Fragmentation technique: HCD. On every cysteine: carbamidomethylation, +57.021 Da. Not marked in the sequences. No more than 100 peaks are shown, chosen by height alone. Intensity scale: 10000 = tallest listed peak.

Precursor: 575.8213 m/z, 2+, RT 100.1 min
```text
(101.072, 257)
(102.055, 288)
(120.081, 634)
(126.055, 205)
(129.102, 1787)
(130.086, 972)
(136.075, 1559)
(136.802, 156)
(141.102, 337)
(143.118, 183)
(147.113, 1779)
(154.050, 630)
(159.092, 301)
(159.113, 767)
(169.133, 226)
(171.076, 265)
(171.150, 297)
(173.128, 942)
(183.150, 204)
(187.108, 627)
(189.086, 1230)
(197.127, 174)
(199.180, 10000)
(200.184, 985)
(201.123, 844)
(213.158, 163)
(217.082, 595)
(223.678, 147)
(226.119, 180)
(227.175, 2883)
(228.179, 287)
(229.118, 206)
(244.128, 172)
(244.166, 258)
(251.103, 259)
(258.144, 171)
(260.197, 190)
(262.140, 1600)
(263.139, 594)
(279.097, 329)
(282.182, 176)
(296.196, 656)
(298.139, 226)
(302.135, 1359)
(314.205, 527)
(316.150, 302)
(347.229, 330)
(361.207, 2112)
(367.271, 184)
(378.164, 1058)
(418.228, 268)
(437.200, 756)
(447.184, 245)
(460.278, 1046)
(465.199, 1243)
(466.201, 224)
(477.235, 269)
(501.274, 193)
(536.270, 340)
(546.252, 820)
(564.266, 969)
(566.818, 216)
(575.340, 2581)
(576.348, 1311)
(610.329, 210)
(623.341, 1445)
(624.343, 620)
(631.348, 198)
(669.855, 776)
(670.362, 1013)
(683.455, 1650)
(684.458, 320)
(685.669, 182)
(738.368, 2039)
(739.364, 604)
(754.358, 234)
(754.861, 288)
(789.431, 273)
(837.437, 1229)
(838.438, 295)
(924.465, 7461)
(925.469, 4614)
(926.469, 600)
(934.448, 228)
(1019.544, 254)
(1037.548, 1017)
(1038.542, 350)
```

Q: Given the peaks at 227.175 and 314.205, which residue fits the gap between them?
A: A residue mass of 87.032, that of serine (S), matches the observed gap of 87.030.

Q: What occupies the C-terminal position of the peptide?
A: K, lysine.

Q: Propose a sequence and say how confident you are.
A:
#1 LLSVDYVVDK | almost certain

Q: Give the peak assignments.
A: y1-H2O at 129.102; y1-NH3 at 130.086; immonium Y at 136.075; y1 at 147.113; internal SV-CO at 159.113; internal LS-CO at 173.128; internal SV at 187.108; a2 at 199.180; a2+i at 200.184; internal LS at 201.123; b2 at 227.175; b2+i at 228.179; y2-H2O at 244.128; internal DY-CO at 251.103; y2 at 262.140; internal YV at 263.139; internal DY at 279.097; b3-H2O at 296.196; internal SVD at 302.135; b3 at 314.205; y3 at 361.207; internal VDY at 378.164; y4 at 460.278; internal SVDY at 465.199; internal SVDY+i at 466.201; internal VDYV at 477.235; precursor-H2O(2+) at 566.818; y5 at 623.341; y5+i at 624.343; y6 at 738.368; y7 at 837.437; y7+i at 838.438; y8 at 924.465; y8+i at 925.469; y8+2i at 926.469; y9-H2O at 1019.544; y9 at 1037.548; y9+i at 1038.542

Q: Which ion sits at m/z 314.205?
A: Assignment for m/z 314.205: b3, i.e. the first 3 residues (LLS), charge 1+.

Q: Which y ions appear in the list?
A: y1, y2, y3, y4, y5, y6, y7, y8 and y9.

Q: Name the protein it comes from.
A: Sulfotransferase 2A1 (SULT2A1, Q06520), residues 233 to 242.